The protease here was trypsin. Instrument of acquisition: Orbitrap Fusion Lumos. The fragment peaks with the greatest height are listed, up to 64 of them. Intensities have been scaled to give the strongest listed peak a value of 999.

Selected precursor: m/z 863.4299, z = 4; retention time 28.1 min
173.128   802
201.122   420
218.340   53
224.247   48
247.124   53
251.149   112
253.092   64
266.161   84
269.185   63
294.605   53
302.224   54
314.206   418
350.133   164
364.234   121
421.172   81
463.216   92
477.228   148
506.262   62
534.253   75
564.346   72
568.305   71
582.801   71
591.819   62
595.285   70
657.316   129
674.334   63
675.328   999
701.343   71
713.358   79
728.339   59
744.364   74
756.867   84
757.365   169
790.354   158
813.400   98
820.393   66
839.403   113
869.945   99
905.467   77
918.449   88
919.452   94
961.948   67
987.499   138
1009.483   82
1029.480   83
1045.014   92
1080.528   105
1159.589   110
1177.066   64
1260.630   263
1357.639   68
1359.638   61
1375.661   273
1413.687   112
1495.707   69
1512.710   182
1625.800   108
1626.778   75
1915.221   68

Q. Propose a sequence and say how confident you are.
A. SILLHKEDNNQADYAIIHN(+0.98)TLQKDPTNSEK (firm, 98%)

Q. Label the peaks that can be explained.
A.
477.228	y4
675.328	y6
790.354	y7
918.449	y8
1159.589	y10
1260.630	y11
1375.661	y12
1512.710	y13
756.867	y13²⁺
1625.800	y14
813.400	y14²⁺
869.945	y15²⁺
905.467	y16²⁺
201.122	b2
314.206	b3
564.346	b5
582.801	b10²⁺
657.316	y6-H2O
1029.480	y9-NH3
1495.707	y13-NH3
173.128	a2
251.149	LH internal
253.092	HN(+0.98) internal
266.161	HK internal
350.133	ADY internal
364.234	LLH internal
421.172	ADYA internal
463.216	DYAI internal
919.452	y8 13C

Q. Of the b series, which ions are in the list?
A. b2, b3, b5 and b10.

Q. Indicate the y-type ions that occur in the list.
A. y4, y6, y7, y8, y10, y11, y12, y13, y14, y15 and y16.

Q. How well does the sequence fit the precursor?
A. The expected m/z is 863.4338, making the error -4.6 ppm.

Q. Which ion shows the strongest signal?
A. The ion y6 gives the peak at m/z 675.328; it corresponds to the last 6 residues (PTNSEK), charge 1+.